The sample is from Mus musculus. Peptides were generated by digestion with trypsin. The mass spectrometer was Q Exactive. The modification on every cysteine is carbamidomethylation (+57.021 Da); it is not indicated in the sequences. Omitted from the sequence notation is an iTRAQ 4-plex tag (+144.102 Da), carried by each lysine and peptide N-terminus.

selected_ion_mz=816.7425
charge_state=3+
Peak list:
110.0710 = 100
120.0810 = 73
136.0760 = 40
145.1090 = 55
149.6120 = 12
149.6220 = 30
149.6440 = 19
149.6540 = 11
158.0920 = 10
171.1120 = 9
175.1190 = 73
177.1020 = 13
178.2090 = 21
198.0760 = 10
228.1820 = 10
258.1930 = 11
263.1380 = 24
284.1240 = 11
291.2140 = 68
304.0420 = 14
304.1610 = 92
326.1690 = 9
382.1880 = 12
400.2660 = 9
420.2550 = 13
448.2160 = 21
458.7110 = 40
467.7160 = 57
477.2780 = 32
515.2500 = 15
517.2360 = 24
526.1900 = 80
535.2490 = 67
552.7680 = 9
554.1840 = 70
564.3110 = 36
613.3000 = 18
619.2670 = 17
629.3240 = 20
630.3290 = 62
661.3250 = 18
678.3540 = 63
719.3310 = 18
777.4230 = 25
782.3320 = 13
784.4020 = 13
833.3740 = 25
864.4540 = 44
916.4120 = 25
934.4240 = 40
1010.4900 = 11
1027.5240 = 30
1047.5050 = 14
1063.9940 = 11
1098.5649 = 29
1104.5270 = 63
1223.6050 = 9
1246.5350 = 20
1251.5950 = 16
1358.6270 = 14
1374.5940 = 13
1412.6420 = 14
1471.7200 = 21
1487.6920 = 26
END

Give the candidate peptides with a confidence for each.
* SSESPSNTLGFVAYSVNSGEK (confident, 99%)

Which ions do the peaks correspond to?
- imm F, 120.0810
- imm Y, 136.0760
- tag ion, 145.1090
- LG internal, 171.1120
- y1, 291.2140
- y2, 420.2550
- b3, 448.2160
- y3, 477.2780
- b4-H2O, 517.2360
- b4, 535.2490
- y4, 564.3110
- y5-NH3, 661.3250
- y5, 678.3540
- b6, 719.3310
- y6, 777.4230
- b7, 833.3740
- y7, 864.4540
- b8-H2O, 916.4120
- b8, 934.4240
- y8-NH3, 1010.4900
- y8, 1027.5240
- b9, 1047.5050
- y9, 1098.5649
- b10, 1104.5270
- a11, 1223.6050
- b11, 1251.5950

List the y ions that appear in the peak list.
y1, y2, y3, y4, y5, y6, y7, y8 and y9.

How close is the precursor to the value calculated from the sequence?
theoretical_mz=816.7426; error=-0.1 ppm.

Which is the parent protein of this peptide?
Glutamine synthetase (Glul, A0ABJ3FL53), residues 36 to 56.

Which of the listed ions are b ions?
b3, b4, b6, b7, b8, b9, b10 and b11.